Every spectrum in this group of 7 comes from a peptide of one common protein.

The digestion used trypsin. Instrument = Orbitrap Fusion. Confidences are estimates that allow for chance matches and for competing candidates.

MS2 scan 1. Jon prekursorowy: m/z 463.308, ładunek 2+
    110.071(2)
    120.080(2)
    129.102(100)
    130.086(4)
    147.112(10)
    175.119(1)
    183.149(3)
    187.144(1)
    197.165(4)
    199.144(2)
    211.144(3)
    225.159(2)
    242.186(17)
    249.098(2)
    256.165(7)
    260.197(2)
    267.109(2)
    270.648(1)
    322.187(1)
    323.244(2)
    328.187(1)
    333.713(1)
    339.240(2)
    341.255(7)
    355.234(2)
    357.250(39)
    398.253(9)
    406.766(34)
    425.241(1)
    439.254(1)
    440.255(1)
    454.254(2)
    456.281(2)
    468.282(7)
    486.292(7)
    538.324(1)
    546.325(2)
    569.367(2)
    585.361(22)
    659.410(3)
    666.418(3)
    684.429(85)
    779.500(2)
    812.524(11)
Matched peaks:
ion	m/z
y1	147.112
y2	260.197
y3	357.250
y4	486.292
y5	585.361
y6	684.429
y7	812.524
y7²⁺	406.766
b2	242.186
b3	341.255
b5	569.367
b6	666.418
b6²⁺	333.713
b7	779.500
y1-H2O	129.102
y1-NH3	130.086
y3-H2O	339.240
y4-H2O	468.282
y7-NH3²⁺	398.253
b2-NH3	225.159
b3-H2O	323.244
PL-CO internal	183.149
VV internal	199.144
PL internal	211.144
VVE internal	328.187
VVEP internal	425.241
VEPL internal	439.254
KVVE internal	456.281
Proposed sequence: IKVVEPLK
Confidence: very high
Lower-ranked matches: none

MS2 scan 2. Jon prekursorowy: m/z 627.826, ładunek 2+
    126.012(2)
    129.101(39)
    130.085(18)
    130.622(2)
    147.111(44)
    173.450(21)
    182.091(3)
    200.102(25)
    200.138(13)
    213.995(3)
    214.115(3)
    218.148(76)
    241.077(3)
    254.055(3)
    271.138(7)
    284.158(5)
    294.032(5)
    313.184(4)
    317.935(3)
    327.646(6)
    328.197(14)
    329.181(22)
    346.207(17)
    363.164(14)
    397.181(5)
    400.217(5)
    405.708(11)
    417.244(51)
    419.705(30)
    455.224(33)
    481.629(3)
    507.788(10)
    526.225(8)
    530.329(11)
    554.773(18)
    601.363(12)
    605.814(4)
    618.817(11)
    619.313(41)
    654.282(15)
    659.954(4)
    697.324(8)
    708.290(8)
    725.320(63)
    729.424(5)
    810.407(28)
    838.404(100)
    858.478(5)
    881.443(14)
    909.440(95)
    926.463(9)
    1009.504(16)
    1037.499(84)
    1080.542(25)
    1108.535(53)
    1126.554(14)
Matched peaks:
ion	m/z
y1	147.111
y2	218.148
y3	346.207
y4	417.244
y5	530.329
y6	601.363
y7	729.424
y9²⁺	507.788
b3	397.181
b4	526.225
b5	654.282
b5²⁺	327.646
b6	725.320
b6²⁺	363.164
b7	838.404
b7²⁺	419.705
b8	909.440
b8²⁺	455.224
b9	1037.499
b10	1108.535
b10²⁺	554.773
y1-H2O	129.101
y1-NH3	130.085
y2-H2O	200.138
y3-H2O	328.197
y3-NH3	329.181
y4-NH3	400.217
b6-NH3	708.290
a6	697.324
a7	810.407
a8	881.443
a9	1009.504
a10	1080.542
p-H2O²⁺	618.817
p-NH3²⁺	619.313
QA internal	200.102
AQA internal	271.138
QAI internal	313.184
Proposed sequence: [-17.0265]-QEREQAIAQAK
Confidence: very high
Lower-ranked matches: none

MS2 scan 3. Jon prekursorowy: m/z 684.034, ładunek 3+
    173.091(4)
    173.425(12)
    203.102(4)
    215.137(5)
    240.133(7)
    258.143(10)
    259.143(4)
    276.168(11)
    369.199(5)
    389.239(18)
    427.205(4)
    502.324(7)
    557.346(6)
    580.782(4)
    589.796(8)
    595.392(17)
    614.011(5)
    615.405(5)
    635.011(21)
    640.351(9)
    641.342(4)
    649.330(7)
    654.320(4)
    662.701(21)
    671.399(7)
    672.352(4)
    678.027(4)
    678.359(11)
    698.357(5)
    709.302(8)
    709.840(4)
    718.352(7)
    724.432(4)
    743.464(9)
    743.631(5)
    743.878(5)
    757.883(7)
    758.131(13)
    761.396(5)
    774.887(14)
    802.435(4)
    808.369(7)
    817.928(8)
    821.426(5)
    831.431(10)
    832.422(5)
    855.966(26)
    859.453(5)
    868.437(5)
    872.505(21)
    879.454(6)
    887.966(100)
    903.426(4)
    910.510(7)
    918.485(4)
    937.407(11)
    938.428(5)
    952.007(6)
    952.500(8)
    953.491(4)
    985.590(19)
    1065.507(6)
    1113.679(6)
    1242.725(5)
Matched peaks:
ion	m/z
y3	389.239
y4	502.324
y5	615.405
y6	743.464
y7	872.505
y8	985.590
y9	1113.679
y9²⁺	557.346
y10	1242.725
y11²⁺	671.399
y13²⁺	802.435
y14²⁺	859.453
y16²⁺	952.007
y16³⁺	635.011
b2	276.168
b6	709.302
b7	808.369
b8	937.407
b9	1065.507
b10²⁺	589.796
b11²⁺	654.320
b12²⁺	718.352
b13²⁺	774.887
b14²⁺	831.431
b15²⁺	887.966
b16²⁺	952.500
y2-H2O	258.143
b2-NH3	259.143
b10-H2O²⁺	580.782
b12-NH3²⁺	709.840
b15-NH3²⁺	879.454
p-CH4SO³⁺	662.701
p-H2O³⁺	678.027
p-NH3³⁺	678.359
Proposed sequence: FKGNM[+15.9949]DVEKLEQIILEK
Confidence: very high
Lower-ranked matches: none

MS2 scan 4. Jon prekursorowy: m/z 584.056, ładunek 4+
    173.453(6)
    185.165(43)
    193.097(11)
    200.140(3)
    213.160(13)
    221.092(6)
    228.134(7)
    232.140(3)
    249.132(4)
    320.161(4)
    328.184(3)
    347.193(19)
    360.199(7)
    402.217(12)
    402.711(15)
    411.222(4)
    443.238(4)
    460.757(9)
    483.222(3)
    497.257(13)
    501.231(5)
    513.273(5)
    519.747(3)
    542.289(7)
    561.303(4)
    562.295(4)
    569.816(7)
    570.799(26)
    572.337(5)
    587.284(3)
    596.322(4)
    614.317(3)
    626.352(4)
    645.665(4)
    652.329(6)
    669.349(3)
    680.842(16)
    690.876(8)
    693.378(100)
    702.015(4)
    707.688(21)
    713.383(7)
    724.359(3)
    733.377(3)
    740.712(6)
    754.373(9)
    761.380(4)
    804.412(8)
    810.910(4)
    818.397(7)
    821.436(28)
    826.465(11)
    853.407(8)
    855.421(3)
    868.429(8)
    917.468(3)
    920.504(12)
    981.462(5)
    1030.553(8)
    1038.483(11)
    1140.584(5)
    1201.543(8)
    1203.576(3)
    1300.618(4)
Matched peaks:
ion	m/z
y2	232.140
y3	360.199
y4	497.257
y4²⁺	249.132
y5	596.322
y6	693.378
y6²⁺	347.193
y7	821.436
y7²⁺	411.222
y8	920.504
y8²⁺	460.757
y9²⁺	542.289
y10	1140.584
y10²⁺	570.799
y11²⁺	652.329
y12²⁺	680.842
y13²⁺	754.373
y14²⁺	810.910
y15²⁺	868.429
y17³⁺	645.665
y18³⁺	669.349
y19³⁺	707.688
y20³⁺	740.712
b2	213.160
b3	328.184
b7	713.383
b8	826.465
b10	1030.553
y7-NH3	804.412
y7-NH3²⁺	402.711
a2	185.165
GY-CO internal	193.097
AK internal	200.140
GY internal	221.092
VQ internal	228.134
GYV internal	320.161
YGYV internal	483.222
Proposed sequence: LVDAAKDIFGYGYVQPVHQGR
Confidence: very high
Lower-ranked matches: none

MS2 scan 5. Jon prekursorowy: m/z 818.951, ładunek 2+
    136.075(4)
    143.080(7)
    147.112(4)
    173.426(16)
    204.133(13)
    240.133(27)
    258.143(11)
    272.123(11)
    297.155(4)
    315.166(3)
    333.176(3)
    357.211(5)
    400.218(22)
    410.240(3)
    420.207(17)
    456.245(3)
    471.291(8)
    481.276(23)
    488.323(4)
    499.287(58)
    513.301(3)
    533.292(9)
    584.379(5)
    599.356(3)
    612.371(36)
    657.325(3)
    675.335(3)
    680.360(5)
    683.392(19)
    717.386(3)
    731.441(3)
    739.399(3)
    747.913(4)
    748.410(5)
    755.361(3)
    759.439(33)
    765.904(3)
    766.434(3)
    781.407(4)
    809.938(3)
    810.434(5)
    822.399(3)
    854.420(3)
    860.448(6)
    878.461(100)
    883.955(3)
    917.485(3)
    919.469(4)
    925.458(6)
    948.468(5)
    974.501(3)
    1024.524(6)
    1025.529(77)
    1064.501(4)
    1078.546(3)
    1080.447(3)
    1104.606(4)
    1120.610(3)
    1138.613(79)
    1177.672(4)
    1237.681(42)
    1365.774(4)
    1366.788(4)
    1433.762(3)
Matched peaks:
ion	m/z
y1	147.112
y2	204.133
y3	333.176
y4	420.207
y5	533.292
y6	680.360
y7	781.407
y8	878.461
y9	1025.529
y10	1138.613
y11	1237.681
y12	1365.774
y12²⁺	683.392
y13²⁺	747.913
b2	143.080
b3	272.123
b4	400.218
b5	499.287
b6	612.371
b7	759.439
b10	1104.606
b13	1433.762
b13²⁺	717.386
y3-H2O	315.166
y8-H2O	860.448
y10-H2O	1120.610
y13-NH3²⁺	739.399
b5-H2O	481.276
a5	471.291
a6	584.379
a7	731.441
p-H2O²⁺	809.938
p-NH3²⁺	810.434
EK-H2O internal	240.133
EK internal	258.143
EKV internal	357.211
KVLF internal	488.323
PTFLSE internal	675.335
y13²⁺ M+1	748.410
y12 M+1	1366.788
Proposed sequence: AAEKVLFPTFLSEGK
Confidence: very high
Lower-ranked matches: none

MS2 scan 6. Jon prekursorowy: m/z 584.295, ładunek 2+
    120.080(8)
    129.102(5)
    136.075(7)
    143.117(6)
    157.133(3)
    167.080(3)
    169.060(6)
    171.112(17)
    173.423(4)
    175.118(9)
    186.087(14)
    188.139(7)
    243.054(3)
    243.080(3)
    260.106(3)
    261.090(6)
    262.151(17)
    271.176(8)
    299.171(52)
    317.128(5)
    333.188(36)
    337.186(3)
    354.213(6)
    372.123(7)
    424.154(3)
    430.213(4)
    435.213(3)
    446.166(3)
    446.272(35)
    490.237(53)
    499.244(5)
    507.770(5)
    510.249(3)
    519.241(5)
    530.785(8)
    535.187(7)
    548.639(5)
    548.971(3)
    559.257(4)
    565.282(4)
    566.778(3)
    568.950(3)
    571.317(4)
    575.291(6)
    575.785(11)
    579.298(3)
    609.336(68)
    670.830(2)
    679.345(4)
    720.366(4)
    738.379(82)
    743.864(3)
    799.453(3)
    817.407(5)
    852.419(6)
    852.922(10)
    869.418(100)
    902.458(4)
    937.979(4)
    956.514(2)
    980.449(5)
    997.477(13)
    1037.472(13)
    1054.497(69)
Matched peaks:
ion	m/z
y1	175.118
y2	262.151
y3	333.188
y4	446.272
y5	609.336
y6	738.379
y7	869.418
y7²⁺	435.213
y8	997.477
y8²⁺	499.244
y9	1054.497
b2	171.112
b3	299.171
b4	430.213
b5	559.257
y6-H2O	720.366
y8-NH3	980.449
y8-H2O²⁺	490.237
y9-NH3	1037.472
y9-NH3²⁺	519.241
a2	143.117
a3	271.176
p-H2O²⁺	575.291
p-NH3²⁺	575.785
GQ internal	186.087
ME-H2O internal	243.080
QM internal	260.106
ME internal	261.090
GQM internal	317.128
MEY internal	424.154
imm. Y	136.075
Proposed sequence: IGQMEYLASR
Confidence: very high
Lower-ranked matches: none

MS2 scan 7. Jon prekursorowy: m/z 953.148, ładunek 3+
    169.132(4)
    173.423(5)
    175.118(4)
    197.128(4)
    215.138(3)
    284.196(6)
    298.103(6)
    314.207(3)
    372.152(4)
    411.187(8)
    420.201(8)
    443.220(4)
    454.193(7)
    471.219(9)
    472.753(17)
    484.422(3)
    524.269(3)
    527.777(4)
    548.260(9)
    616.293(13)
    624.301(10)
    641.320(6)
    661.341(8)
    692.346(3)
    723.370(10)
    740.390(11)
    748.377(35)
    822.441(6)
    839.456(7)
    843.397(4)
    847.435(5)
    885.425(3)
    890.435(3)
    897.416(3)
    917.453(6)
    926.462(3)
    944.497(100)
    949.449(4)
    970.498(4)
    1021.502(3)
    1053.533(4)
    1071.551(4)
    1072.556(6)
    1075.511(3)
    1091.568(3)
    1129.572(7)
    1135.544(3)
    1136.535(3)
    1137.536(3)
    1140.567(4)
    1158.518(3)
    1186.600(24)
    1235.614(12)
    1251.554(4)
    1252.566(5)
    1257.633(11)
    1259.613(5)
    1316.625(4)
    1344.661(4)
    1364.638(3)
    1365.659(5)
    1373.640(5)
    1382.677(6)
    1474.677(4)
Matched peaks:
ion	m/z
y1	175.118
y3	420.201
y4	548.260
y5	661.341
y6	748.377
y7	847.435
y8	944.497
y8²⁺	472.753
y9	1072.556
y10	1129.572
y11	1186.600
y12	1257.633
y13	1344.661
b4	372.152
b5	471.219
b7	641.320
b8	740.390
b9	839.456
b10	970.498
b11	1071.551
y9-H2O²⁺	527.777
y17-NH3²⁺	885.425
b5-NH3	454.193
b7-NH3	624.301
b8-NH3	723.370
b9-NH3	822.441
b11-H2O	1053.533
b14-NH3	1382.677
PV-CO internal	169.132
PV internal	197.128
TI internal	215.138
Proposed sequence: GAENVGLVVMTITNNSAGGQPVSLQNMR
Confidence: very high
Lower-ranked matches: none

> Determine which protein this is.
Tryptophanase (ABID13_005285, A0A3E2VBV3, Enterocloster citroniae).

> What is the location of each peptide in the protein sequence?
IKVVEPLK (12-19), QEREQAIAQAK (24-34), LVDAAKDIFGYGYVQPVHQGR (82-102), AAEKVLFPTFLSEGK (103-117), FKGNMDVEKLEQIILEK (156-172), GAENVGLVVMTITNNSAGGQPVSLQNMR (173-200), IGQMEYLASR (323-332).

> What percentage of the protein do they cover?
A total of 110 of 463 residues (24%).